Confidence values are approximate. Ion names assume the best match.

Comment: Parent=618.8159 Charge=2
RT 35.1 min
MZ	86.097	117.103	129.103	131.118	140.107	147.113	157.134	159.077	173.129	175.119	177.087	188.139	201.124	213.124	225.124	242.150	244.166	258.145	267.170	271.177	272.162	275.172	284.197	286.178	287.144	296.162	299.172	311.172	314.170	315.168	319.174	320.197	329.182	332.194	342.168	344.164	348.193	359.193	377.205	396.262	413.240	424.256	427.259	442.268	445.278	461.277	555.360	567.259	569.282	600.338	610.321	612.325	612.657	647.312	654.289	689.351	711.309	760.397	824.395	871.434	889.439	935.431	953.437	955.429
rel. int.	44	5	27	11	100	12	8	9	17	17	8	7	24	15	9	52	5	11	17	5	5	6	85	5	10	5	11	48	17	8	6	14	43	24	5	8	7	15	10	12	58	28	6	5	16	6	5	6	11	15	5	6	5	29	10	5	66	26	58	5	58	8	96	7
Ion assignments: y1 at 175.119; y3 at 319.174; y5 at 567.259; y6 at 654.289; y7 at 711.309; y8 at 824.395; y9 at 953.437; y10++ at 569.282; b2 at 284.197; b3 at 413.240; y7-CH4SO at 647.312; y8-CH4SO at 760.397; y9-CH4SO at 889.439; y9-H2O at 935.431; b2-NH3 at 267.170; IGS internal at 258.145; IGST internal at 359.193; K[Propionyl]EI internal at 427.259; imm(L/I) at 86.097
Best match: VK[Propionyl]EIGSTM[Oxidation]SGR, probable, 90%
Modified residues: propionylation on K2 and oxidation on M8
Elemental formula: C50H89N15O19S
Intensity explained: 49%
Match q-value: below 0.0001
Neutral mass: 1235.617 Da
Residues whose order the peaks leave open: T7-M8, S9-G10

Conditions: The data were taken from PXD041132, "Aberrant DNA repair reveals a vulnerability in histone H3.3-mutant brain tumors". Source organism: Homo sapiens. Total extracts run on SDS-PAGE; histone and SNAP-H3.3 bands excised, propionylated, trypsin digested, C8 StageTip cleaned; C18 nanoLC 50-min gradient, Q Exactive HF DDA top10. Protein digestion was performed with trypsin. Acquisition: HCD on Q Exactive HF.